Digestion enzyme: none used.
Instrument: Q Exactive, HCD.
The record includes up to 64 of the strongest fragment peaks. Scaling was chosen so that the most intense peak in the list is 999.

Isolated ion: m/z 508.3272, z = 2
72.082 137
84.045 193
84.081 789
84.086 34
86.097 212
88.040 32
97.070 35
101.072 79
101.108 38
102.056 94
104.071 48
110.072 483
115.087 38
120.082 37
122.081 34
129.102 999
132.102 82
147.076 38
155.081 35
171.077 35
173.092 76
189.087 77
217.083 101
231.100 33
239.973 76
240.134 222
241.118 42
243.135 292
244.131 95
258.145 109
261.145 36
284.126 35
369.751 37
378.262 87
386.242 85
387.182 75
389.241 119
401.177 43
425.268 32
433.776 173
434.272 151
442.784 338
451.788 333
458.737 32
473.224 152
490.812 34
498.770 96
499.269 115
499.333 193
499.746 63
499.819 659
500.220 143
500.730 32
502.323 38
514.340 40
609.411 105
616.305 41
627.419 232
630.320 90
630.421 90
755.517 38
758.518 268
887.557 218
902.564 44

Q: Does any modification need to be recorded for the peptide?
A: None.

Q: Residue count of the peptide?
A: Residues: 8.

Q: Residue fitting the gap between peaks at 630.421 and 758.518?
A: It works out to 128.097, which fits lysine (K) (residue mass 128.095).

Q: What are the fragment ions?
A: 132.10 -> y1 +L, 261.15 -> y2 +E, 389.24 -> y3 +K, 502.32 -> y4 +I, 630.42 -> y5 +K, 758.52 -> y6 +K, 887.56 -> y7 +E, 258.15 -> b2 +KE, 386.24 -> b3 +K, 514.34 -> b4 +K, 627.42 -> b5 +I, 755.52 -> b6 +K, 378.26 -> b6++, 442.78 -> b7++ +E, 243.14 -> y2-H2O, 240.13 -> b2-H2O, 241.12 -> b2-NH3, 609.41 -> b5-H2O, 369.75 -> b6-NH3++, 433.78 -> b7-H2O++, 434.27 -> b7-NH3++, 101.11 -> a1, 499.33 -> precursor-H2O++, 499.82 -> precursor-NH3++, 84.05 -> imm E-H2O, 84.08 -> imm K-NH3, 86.10 -> imm L/I, 102.06 -> imm E

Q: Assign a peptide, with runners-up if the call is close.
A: KEKKIKEL
Conf.: very high

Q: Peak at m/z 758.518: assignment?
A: m/z: 758.518 | Ion: y6 | Description: the last 6 residues (KKIKEL), charge 1+